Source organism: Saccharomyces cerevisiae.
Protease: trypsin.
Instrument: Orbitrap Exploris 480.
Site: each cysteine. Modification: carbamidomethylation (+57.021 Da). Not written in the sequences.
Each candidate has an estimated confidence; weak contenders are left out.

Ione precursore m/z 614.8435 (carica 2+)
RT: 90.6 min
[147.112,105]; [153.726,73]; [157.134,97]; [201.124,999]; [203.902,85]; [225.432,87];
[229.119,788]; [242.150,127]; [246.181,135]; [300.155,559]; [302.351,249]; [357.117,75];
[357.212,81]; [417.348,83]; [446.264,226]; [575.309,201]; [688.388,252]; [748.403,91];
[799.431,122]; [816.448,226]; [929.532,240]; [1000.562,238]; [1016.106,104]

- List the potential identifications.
  * DLALQIEAEVK [secure, 99%]

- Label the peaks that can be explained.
  147.112 y1, 246.181 y2, 446.264 y4, 575.309 y5, 688.388 y6, 816.448 y7, 929.532 y8, 1000.562 y9, 229.119 b2, 300.155 b3, 357.212 y3-H2O, 799.431 y7-NH3, 201.124 a2, 242.150 int LQ

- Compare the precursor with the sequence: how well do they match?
  That is an error of +1.1 ppm, since the calculated m/z is 614.8428.

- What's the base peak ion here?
  The peak at m/z 201.124 comes from a2, that is, the first 2 residues (DL), charge 1+, minus CO.